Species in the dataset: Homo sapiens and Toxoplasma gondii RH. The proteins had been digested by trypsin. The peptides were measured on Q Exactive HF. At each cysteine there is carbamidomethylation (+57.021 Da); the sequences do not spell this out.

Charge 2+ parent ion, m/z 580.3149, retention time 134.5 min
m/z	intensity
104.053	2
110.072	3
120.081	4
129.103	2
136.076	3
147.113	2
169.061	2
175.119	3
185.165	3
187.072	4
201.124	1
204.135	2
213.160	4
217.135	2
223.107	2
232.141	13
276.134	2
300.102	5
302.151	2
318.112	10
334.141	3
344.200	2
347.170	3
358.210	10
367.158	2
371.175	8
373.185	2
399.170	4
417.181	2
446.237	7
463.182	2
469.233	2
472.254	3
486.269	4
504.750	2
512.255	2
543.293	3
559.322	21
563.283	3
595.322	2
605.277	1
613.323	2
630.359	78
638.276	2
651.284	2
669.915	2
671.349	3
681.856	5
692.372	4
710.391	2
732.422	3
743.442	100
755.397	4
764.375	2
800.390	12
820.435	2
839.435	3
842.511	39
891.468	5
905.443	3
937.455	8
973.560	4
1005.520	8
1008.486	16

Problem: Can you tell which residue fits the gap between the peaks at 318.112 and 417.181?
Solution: Between the peaks lies a gap of 99.069, matching valine (V), for which the residue mass is 99.068.

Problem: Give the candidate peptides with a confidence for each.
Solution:
  EGMVIALVDGR [99%]

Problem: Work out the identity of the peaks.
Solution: y1 +R 175.119, y2 +G 232.141, y3 +D 347.170, y4 +V 446.237, y5 +L 559.322, y6 +A 630.359, y7 +I 743.442, y8 +V 842.511, y9 +M 973.560, b2 +EG 187.072, b3 +M 318.112, b4 +V 417.181, b2-H2O 169.061, b3-H2O 300.102, b4-H2O 399.170, b5-H2O 512.255, internal VI-CO 185.165, internal VI 213.160, internal MVI 344.200, imm(M) 104.053
Probably co-isolated: MPFGALLAHEQANPGGK, charge 3, m/z 579.97; its peaks: y1 147.113, y2 204.135, y4 358.210, y5 472.254, y6 543.293, y7 671.349, y8 800.390, y9 937.455, y10 1008.486